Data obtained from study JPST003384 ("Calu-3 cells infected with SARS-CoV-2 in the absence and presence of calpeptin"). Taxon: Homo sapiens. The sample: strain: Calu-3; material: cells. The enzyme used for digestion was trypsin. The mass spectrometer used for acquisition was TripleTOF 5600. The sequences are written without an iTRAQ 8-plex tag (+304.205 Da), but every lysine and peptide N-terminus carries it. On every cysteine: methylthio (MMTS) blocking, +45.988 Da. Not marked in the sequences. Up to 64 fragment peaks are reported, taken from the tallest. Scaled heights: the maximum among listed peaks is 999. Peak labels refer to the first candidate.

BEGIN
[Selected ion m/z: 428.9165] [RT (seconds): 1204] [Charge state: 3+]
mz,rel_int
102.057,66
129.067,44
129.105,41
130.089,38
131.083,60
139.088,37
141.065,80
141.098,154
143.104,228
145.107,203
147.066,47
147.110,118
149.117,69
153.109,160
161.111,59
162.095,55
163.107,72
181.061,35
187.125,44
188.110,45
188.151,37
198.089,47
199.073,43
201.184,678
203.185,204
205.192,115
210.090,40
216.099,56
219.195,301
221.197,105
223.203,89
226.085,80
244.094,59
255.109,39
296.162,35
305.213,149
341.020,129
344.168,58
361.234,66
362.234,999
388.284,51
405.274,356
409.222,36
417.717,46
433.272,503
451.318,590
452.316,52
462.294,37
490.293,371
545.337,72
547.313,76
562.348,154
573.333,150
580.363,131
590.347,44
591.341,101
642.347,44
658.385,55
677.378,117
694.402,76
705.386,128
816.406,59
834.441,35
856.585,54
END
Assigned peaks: 451.318 [y1 +K], 580.363 [y2 +E], 694.402 [y3 +N], 362.234 [b1 +G], 433.272 [b2 +A], 490.293 [b3 +G], 591.341 [b4 +T], 705.386 [b5 +N], 562.348 [y2-H2O], 677.378 [y3-NH3], 573.333 [b4-H2O], 405.274 [a2], 462.294 [a3], 129.067 [internal-AG], 198.089 [internal-TN-H2O], 216.099 [internal-TN], 244.094 [internal-NE], 102.057 [immonium E], 305.213 [tag ion]
Candidates, best first:
- GAGTNEK (confident)
Mods: only the fixed ones
Formula: C40[13C]14H93N15[15N]2O18
Calculated monoisotopic mass: 1283.7295 Da
Share of listed intensity explained: 50%
Cleavages seen: 6 of 6
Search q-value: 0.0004
Protein match: Annexin A5 (ANXA5, P08758)
Position in protein: 102-108
Order taken from the database: none